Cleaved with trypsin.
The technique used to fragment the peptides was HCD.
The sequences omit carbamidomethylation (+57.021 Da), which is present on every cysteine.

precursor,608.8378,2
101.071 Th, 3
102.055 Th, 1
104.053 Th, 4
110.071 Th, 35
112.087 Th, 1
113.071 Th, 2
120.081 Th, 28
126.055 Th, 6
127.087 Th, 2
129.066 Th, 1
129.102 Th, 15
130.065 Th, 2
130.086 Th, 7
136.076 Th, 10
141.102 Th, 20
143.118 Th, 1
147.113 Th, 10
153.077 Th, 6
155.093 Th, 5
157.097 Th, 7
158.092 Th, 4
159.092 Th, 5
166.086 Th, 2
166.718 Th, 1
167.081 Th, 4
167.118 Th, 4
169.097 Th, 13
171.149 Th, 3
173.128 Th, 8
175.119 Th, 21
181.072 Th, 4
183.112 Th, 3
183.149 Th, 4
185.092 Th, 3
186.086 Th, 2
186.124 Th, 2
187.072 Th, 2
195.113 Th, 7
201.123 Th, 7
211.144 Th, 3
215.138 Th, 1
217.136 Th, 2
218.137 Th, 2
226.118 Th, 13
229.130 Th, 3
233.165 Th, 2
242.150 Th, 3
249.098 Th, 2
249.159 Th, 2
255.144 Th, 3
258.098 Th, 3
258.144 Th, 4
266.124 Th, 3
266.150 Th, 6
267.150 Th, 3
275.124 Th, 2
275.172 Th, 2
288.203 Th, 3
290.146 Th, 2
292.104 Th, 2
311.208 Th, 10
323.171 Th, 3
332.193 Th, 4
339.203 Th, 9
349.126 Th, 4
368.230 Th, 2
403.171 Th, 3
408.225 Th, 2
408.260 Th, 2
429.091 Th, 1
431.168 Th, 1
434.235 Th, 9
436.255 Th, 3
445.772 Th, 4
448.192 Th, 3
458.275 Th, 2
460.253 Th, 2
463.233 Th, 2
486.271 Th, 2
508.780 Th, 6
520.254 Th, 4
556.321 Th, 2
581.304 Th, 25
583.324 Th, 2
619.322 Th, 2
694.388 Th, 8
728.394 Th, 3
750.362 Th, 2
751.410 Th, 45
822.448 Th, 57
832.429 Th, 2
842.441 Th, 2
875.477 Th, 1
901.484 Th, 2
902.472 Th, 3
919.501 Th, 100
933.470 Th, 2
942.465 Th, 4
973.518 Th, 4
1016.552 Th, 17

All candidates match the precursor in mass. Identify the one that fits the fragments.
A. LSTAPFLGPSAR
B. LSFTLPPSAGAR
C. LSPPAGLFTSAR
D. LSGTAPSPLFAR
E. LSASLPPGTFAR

Candidate C, LSPPAGLFTSAR.

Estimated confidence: almost certain
Ions assigned: int. AG-CO (101.07) | immonium R-NH3 (112.09) | immonium F (120.08) | int. AG (129.07) | int. PA-CO (141.10) | int. SP-CO (157.10) | y1-NH3 (158.09) | int. SP-H2O (167.08) | int. PP-CO (167.12) | int. PA (169.10) | a2 (173.13) | y1 (175.12) | b2-H2O (183.11) | int. SP (185.09) | int. PP (195.11) | b2 (201.12) | int. PAG (226.12) | y2-NH3 (229.13) | int. AGL (242.15) | int. PPA (266.15) | int. PPAG (323.17) | int. PAGL (339.20) | y4 (434.24) | int. PPAGL (436.26) | y9^2 (460.25) | int. PAGLF (486.27) | y10^2 (508.78) | y5 (581.30) | int. PPAGLF (583.32) | y6 (694.39) | y7 (751.41) | y8 (822.45) | y9-H2O (901.48) | y9-NH3 (902.47) | y9 (919.50) | y10 (1016.55)